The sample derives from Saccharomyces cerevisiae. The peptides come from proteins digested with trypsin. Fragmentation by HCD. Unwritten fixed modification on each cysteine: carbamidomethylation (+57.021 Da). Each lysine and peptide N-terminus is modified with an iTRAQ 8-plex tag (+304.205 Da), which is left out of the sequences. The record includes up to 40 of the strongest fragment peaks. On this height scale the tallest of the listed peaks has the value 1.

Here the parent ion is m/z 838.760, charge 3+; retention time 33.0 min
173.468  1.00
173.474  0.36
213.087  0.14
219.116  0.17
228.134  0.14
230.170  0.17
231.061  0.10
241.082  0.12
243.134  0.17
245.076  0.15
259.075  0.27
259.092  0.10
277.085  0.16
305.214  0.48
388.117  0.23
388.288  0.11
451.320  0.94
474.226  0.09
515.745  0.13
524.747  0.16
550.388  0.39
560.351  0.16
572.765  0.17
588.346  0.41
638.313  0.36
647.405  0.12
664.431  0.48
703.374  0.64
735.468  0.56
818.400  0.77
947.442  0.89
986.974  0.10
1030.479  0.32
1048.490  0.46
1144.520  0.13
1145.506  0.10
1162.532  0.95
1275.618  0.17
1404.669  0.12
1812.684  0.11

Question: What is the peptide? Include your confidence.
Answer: {"PWDDETNLEEM[+15.9949]VANVK": "secure, 99%"}

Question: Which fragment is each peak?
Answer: 228.13 int NL; 231.06 int DD; 241.08 int EE-H2O; 243.13 int LE; 245.08 int DE; 259.08 int EM[+15.9949]-H2O; 259.09 int EE; 277.09 int EM[+15.9949]; 305.21 intact tag; 451.32 y1; 550.39 y2; 560.35 a2; 588.35 b2; 647.41 y3-NH3; 664.43 y3; 703.37 b3; 735.47 y4; 818.40 b4; 947.44 b5; 1030.48 b6-H2O; 1048.49 b6; 1144.52 b7-H2O; 1145.51 b7-NH3; 1162.53 b7; 1275.62 b8; 1404.67 b9

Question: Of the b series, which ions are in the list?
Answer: b2, b3, b4, b5, b6, b7, b8 and b9.